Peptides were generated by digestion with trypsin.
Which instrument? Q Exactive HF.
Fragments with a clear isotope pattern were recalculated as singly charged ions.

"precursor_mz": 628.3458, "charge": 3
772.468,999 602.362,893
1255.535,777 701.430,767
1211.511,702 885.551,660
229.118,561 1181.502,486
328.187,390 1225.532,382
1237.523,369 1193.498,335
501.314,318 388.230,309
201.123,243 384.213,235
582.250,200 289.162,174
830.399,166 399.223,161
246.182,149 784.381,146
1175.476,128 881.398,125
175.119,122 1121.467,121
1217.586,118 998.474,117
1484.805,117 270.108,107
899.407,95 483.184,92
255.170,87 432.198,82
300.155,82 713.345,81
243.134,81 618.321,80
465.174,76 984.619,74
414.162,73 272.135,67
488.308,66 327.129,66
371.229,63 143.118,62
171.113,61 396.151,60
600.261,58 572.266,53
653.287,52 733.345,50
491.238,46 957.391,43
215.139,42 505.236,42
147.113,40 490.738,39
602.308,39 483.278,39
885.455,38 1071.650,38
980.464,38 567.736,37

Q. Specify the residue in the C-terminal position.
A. Arginine, symbol R.

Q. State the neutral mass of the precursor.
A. 1882.016 Da, calculated as (m/z − 1.00728) × 3.

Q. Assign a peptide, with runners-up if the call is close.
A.
- VEVAPGDGSSVLAVTLVNR, probability 99%

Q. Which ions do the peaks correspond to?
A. {"internal VA-CO": 143.118, "internal VA": 171.113, "y1": 175.119, "a2": 201.123, "internal TL": 215.139, "b2": 229.118, "internal PGD": 270.108, "y2-NH3": 272.135, "y2": 289.162, "internal EVA": 300.155, "internal PGDG": 327.129, "b3": 328.187, "a4": 371.229, "y3": 388.230, "b4": 399.223, "internal PGDGS": 414.162, "y4": 501.314, "y5": 602.362, "y6": 701.430, "y7": 772.468, "b10-H2O": 881.398, "y8": 885.551, "b10": 899.407, "b11-H2O": 980.464, "y9": 984.619, "b11": 998.474, "y10": 1071.650, "y15": 1484.805}